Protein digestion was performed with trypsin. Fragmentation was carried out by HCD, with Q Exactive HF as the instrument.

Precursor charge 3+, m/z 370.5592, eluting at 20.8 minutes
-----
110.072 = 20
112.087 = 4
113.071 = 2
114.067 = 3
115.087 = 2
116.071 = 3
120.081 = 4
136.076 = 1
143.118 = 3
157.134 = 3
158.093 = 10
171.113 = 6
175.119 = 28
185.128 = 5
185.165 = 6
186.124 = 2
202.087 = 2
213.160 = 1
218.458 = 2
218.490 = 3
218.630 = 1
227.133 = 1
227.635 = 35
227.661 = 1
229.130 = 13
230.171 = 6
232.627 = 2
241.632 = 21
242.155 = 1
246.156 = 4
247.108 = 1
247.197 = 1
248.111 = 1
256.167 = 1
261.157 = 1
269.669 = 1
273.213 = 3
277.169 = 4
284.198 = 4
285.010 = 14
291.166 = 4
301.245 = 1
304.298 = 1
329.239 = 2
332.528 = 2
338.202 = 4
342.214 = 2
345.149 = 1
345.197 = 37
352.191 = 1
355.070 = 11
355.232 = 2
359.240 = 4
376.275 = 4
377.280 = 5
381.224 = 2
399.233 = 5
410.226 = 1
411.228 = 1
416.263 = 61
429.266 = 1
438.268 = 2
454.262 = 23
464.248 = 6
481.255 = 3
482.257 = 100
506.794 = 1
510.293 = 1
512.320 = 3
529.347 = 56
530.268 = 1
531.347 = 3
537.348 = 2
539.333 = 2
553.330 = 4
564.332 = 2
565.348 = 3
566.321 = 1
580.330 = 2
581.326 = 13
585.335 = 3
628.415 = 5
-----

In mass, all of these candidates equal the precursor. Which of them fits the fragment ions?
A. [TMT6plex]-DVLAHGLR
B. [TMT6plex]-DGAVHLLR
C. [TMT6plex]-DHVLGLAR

[TMT6plex]-DHVLGLAR, choice C.

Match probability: 99%
Peak assignments: 175.119 is y1, 246.156 is y2, 359.240 is y3, 416.263 is y4, 529.347 is y5, 628.415 is y6, 345.197 is b1, 482.257 is b2, 241.632 is b2^2+, 581.326 is b3, 291.166 is b3^2+, 158.093 is y1-NH3, 229.130 is y2-NH3, 342.214 is y3-NH3, 399.233 is y4-NH3, 512.320 is y5-NH3, 464.248 is b2-H2O, 232.627 is b2-H2O^2+, 454.262 is a2, 553.330 is a3, 143.118 is int(LG-CO), 157.134 is int(LA-CO), 171.113 is int(LG), 185.128 is int(LA), 185.165 is int(VL-CO), 213.160 is int(VL), 284.198 is int(LGL), 355.232 is int(LGLA), 110.072 is Imm-H, 112.087 is Imm-R-NH3, 230.171 is tag ion